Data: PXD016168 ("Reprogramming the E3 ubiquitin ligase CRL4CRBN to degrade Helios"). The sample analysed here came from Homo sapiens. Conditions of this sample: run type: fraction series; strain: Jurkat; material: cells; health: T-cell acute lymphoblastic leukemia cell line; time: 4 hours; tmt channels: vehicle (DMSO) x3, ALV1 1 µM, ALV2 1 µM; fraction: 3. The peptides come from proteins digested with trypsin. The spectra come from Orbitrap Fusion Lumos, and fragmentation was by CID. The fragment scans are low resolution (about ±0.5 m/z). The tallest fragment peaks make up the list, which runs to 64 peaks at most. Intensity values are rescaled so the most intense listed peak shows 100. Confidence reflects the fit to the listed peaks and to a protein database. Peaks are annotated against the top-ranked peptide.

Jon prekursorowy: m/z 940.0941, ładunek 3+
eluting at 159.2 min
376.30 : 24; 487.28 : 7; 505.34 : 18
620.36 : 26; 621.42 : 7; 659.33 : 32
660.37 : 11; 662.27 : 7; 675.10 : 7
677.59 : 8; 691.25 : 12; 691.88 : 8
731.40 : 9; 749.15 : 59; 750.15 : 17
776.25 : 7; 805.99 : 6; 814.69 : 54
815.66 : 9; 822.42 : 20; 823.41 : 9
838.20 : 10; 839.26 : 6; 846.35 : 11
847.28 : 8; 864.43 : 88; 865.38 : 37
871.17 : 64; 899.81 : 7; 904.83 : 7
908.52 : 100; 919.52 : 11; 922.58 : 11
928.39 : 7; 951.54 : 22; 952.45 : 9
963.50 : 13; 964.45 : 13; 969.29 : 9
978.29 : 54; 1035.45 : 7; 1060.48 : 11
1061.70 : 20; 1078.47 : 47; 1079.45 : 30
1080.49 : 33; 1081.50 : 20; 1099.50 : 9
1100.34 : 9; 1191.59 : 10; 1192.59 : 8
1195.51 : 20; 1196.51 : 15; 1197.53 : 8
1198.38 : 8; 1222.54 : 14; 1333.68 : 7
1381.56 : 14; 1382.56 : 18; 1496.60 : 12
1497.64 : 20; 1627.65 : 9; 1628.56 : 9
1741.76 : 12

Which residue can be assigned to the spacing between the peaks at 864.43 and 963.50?
Taking the difference yields 99.07, in agreement with valine (V), residue mass 99.07.

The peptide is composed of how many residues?
19 residues.

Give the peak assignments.
y1 376.30; y2-H2O 487.28; y2 505.34; y3 620.36; y3 isotope 621.42; b4 659.33; b4 isotope 660.37; y9^2 662.27; b9^2 691.25; y4-H2O 731.40; b10^2 749.15; b11^2 814.69; b5 822.42; b5 isotope 823.41; y5-H2O 846.35; y5-H2O isotope 847.28; y5 864.43; y5 isotope 865.38; b12^2 871.17; b13-H2O^2 919.52; b13^2 928.39; b6 951.54; b6 isotope 952.45; y6 963.50; b14^2 978.29; b15^2 1035.45; y7-H2O 1060.48; y7 1078.47; y7 isotope 1079.45; b7 or y15^2 1080.49; y8 1191.59; y8 isotope 1192.59; b8 1195.51; b8 isotope 1196.51; b9 1381.56; b10 1496.60; b11 1627.65; b11 isotope 1628.56

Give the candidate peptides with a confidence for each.
[+229.1629]-QDSVYEEDWDMLDVDEDEK[+229.1629] (almost certain, 99%)

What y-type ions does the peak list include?
y1, y2, y3, y5, y6, y7, y8 and y9.

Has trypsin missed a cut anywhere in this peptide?
Zero.

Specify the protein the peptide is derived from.
Probable E3 ubiquitin-protein ligase HERC1 (HERC1, Q15751), residues 3069 to 3087.